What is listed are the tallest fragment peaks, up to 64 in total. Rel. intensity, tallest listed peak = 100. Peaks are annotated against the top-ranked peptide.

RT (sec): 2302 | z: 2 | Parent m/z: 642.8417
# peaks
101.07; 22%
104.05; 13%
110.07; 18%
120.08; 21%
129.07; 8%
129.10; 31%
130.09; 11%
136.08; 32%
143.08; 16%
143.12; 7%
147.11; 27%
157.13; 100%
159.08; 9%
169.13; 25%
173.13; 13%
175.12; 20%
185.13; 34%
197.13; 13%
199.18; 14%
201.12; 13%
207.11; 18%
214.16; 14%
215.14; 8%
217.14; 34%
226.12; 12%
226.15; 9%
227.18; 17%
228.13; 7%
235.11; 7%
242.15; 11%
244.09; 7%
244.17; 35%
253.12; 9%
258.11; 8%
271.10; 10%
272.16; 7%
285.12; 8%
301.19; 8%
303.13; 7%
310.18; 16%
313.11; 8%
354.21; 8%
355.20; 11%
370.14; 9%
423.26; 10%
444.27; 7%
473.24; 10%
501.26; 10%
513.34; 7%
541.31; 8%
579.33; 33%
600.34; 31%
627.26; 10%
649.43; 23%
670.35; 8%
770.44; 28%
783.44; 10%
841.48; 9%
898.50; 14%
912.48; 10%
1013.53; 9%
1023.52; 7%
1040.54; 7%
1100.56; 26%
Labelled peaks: {"y1": 147.11, "y2": 244.17, "y4": 501.26, "y5": 600.34, "y7": 770.44, "y8": 841.48, "y9": 898.50, "y10": 1013.53, "y11": 1100.56, "b2": 185.13, "b3": 272.16, "y1-18": 129.10, "y1-17": 130.09, "y2-18": 226.15, "y3-18": 354.21, "y3-17": 355.20, "b11-18": 1023.52, "a2": 157.13, "AGI internal": 242.15, "N(deam)GA internal": 244.09, "imm. Q": 101.07}
Best hit: AISN(deam)GAGIVEQPK - very strong
PTMs: deamidation on N4; Chemical formula: C55H93N15O20; Precursor error: -2.6 ppm; Cleavages seen: 9 of 12; Measured neutral mass: 1283.669 Da

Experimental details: The material is from Drosophila melanogaster. Digestion enzyme: trypsin. Recorded with HCD fragmentation (instrument: Q Exactive).